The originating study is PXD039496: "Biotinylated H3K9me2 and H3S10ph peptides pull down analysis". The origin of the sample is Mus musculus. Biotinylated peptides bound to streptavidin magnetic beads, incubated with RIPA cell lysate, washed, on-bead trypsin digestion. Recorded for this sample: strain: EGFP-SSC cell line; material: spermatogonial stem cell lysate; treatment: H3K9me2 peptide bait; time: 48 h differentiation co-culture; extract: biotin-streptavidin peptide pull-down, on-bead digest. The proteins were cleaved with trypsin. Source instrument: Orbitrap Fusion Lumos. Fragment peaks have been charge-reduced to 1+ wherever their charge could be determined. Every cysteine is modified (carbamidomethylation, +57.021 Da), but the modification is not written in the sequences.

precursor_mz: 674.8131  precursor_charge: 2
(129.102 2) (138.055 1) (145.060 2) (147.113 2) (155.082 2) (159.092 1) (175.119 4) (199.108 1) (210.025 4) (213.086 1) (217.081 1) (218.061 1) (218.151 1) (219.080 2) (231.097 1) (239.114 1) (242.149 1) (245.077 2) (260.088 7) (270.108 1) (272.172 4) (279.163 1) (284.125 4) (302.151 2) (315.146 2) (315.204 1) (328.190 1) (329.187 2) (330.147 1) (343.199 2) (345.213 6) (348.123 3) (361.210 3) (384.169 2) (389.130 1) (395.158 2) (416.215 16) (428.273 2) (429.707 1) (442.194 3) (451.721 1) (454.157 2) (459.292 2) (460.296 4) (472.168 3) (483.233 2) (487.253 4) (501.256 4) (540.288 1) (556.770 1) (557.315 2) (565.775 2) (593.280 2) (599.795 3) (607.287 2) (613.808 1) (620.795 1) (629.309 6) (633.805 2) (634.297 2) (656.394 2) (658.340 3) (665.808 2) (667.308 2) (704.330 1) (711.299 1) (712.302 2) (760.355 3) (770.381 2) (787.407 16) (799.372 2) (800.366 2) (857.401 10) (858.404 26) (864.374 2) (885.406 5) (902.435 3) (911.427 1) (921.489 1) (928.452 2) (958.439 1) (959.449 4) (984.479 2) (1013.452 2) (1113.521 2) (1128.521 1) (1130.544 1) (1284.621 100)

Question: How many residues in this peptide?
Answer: It has 11 residues.

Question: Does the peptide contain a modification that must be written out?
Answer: Yes; oxidation on M2.

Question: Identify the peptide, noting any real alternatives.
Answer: AM(+15.99)EVDTEERPR
Probability correct: 0.99

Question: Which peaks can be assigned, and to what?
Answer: y_1 = 175.119; y_2 = 272.172; y_3 = 428.273; y_4 = 557.315; y_6 = 787.407; y_7 = 902.435; y_7++ = 451.721; y_8++ = 501.256; y_9 = 1130.544; y_9++ = 565.775; b_2 = 219.080; b_3 = 348.123; y_4-NH3 = 540.288; y_6-NH3 = 770.381; y_7-NH3 = 885.406; y_8-NH3 = 984.479; y_9-NH3 = 1113.521; y_9-H2O++ = 556.770; b_2-CH4SO = 155.082; b_3-CH4SO = 284.125; b_9-CH4SO = 1013.452; precursor-H2O++ = 665.808

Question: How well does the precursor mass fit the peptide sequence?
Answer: The mass error is +2.1 ppm, as the calculated m/z is 674.8117.

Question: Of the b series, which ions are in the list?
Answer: b2 and b3.